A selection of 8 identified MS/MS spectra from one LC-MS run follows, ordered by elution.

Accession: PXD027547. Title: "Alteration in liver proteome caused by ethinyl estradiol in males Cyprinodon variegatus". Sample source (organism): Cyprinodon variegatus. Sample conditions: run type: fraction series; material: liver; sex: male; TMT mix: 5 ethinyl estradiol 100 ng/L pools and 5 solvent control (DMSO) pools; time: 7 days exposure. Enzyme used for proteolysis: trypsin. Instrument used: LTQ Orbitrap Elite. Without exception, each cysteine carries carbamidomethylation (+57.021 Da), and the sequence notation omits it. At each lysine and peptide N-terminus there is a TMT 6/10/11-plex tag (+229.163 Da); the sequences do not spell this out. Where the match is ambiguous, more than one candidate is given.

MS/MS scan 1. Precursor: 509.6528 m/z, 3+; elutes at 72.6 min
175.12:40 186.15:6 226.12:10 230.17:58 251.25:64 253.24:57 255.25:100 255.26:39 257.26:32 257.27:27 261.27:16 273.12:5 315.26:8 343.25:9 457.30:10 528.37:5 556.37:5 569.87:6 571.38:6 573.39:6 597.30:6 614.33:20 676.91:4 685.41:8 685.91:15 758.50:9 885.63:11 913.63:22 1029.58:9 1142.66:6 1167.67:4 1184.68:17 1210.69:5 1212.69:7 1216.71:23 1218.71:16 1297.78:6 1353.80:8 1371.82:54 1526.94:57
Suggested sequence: INVKPQVDR
Confidence: high, 99%
Molecular formula: C62[13C]8H121N17[15N]2O18; From protein: adenosylhomocysteinase (A0A3Q2DK66)
Peaks accounted for:
230.17	whole tag
1526.94	precursor
175.12	y1
614.33	y5
1184.68	y8
457.30	b2
343.25	b1
315.26	a1
569.87	b6 2+
597.30	y5-NH3
556.37	b3
273.12	y2-NH3
528.37	a3
1167.67	y8-NH3

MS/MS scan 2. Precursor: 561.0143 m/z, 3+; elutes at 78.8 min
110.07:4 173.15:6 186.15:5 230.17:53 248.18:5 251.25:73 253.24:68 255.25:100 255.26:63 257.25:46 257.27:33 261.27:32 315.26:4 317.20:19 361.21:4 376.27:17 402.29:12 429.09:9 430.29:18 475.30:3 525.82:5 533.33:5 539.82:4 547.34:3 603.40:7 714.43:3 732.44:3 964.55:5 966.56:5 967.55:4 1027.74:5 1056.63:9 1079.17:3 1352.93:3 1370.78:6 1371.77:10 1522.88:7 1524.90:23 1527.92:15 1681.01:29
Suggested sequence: GKGTFEGGLK
Confidence: fairly high, 90%
Molecular formula: C68[13C]12H132N15[15N]3O20; From protein: Succinate--CoA ligase [ADP-forming] subunit beta, mitochondrial (SUCLA2, A0A3Q2DKI6)
Peaks accounted for:
230.17	whole tag
376.27	y1
603.40	y4
539.82	b6 2+
714.43	y5-H2O
475.30	b5 2+
732.44	y5

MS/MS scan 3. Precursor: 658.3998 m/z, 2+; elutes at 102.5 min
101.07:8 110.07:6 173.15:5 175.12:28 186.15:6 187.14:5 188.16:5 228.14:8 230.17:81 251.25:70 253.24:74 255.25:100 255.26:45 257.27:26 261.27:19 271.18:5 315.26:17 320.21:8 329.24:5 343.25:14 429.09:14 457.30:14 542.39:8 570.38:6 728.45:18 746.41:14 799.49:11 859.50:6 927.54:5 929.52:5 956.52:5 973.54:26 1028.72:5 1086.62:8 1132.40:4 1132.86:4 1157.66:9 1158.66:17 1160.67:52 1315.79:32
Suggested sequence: INLSAAQTLR
Confidence: high, 99%
Molecular formula: C54[13C]4H103N16[15N]O17
Peaks accounted for:
230.17	whole tag
1315.79	precursor
175.12	y1
973.54	y9
728.45	b5
315.26	a1
457.30	b2
343.25	b1
746.41	y7
799.49	b6
542.39	a3
101.07	Imm-Q
859.50	y8
570.38	b3
271.18	y2-NH3
956.52	y9-NH3
927.54	b7

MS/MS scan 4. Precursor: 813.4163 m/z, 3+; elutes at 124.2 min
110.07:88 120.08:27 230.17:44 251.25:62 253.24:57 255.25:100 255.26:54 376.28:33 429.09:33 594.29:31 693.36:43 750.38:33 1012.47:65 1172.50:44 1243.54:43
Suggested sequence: GCFVGFDCAHAVGNVELK
Confidence: fairly high, 90%
Molecular formula: C102[13C]8H170N26[15N]2O30S2; From protein: Kynureninase (KYNU, A0A3Q2EKS6)
Peaks accounted for:
110.07	Imm-H
1012.47	b7
1172.50	b8
230.17	whole tag
693.36	b4
1243.54	b9
376.28	y1
750.38	b5
594.29	b3
120.08	Imm-F

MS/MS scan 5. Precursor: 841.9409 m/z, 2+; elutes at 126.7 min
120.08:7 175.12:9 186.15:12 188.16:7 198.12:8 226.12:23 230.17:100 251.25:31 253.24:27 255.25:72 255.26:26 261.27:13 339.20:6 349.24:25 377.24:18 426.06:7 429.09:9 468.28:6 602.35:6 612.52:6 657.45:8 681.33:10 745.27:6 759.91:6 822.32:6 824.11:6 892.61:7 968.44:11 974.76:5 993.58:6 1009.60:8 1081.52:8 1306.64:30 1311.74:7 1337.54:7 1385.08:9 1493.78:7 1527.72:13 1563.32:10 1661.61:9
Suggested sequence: FPQLSAESFANSR
Confidence: fairly high, 90%
Molecular formula: C72[13C]4H116N19[15N]O23
Peaks accounted for:
230.17	whole tag
1306.64	y12
349.24	a1
377.24	b1
968.44	y9
681.33	y6
175.12	y1
1081.52	y10
120.08	Imm-F
602.35	b3
339.20	int(PQL)

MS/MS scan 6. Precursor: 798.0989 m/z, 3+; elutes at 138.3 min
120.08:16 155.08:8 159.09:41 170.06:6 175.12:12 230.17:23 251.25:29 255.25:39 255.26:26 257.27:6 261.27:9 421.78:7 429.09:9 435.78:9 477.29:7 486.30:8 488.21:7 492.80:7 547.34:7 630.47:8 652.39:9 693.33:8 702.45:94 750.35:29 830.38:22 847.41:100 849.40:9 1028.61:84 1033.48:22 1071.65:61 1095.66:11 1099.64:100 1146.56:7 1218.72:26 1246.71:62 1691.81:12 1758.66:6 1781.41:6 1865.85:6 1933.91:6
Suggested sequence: KDPATGAFLWPGFGENAR
Confidence: high, 99%
Molecular formula: C105[13C]8H168N26[15N]2O29; From protein: phosphoenolpyruvate carboxykinase (GTP) (A0A3Q2FEZ2)
Peaks accounted for:
847.41	y8
1099.64	b7
702.45	b2
1028.61	b6
1246.71	b8
1071.65	a7
159.09	Imm-W
750.35	y7
1218.72	a8
230.17	whole tag
830.38	y8-NH3
1033.48	y9
120.08	Imm-F
175.12	y1
435.78	b4 2+
155.08	int(PG)
693.33	y6
486.30	b5 2+
1146.56	y10
488.21	int(PGFGE)
477.29	b5-H2O 2+

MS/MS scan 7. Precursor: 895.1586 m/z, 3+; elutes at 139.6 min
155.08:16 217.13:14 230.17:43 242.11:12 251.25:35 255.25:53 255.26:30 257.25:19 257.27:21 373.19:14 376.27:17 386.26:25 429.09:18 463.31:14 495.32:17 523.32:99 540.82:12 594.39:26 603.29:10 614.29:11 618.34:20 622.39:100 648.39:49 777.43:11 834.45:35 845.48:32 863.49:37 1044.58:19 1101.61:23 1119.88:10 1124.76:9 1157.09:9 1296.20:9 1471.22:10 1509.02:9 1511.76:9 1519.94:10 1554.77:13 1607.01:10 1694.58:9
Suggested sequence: GVHVPGSPFQFTVGPLGEGGASK
Confidence: high, 99%
Molecular formula: C117[13C]8H193N29[15N]2O34; From protein: Filamin-B-like (A0A3Q2DPS8)
Peaks accounted for:
622.39	b4
523.32	b3
648.39	y5
230.17	whole tag
863.49	b7
834.45	y7
845.48	b7-H2O
594.39	a4
386.26	b2
1101.61	y10
618.34	b10 2+
1044.58	y9
376.27	y1
495.32	a3
155.08	int(PG)
373.19	int(PFQ)
463.31	y2
242.11	int(PGS)
777.43	y6
614.29	int(PGSPFQ)

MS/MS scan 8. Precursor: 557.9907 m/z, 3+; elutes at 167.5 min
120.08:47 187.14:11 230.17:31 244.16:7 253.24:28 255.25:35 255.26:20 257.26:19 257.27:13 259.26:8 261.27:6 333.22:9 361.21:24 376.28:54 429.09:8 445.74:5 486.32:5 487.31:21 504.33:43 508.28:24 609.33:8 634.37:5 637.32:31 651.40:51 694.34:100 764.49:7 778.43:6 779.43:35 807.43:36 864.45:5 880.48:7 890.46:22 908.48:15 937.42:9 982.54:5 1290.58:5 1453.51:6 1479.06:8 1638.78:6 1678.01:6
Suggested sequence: MFEGLTLFQK
Confidence: high, 99%
Molecular formula: C73[13C]8H128N14[15N]2O19S; From protein: Glutathione S-transferase rho (A0A3Q2E7J5)
Peaks accounted for:
694.34	b4
376.28	y1
651.40	y3
120.08	Imm-F
504.33	y2
807.43	b5
779.43	a5
637.32	b3
230.17	whole tag
361.21	b1
508.28	b2
890.46	b6-H2O
487.31	y2-NH3
908.48	b6
333.22	a1
609.33	a3
764.49	y4
244.16	y2-NH3 2+
880.48	a6
486.32	y2-H2O
634.37	y3-NH3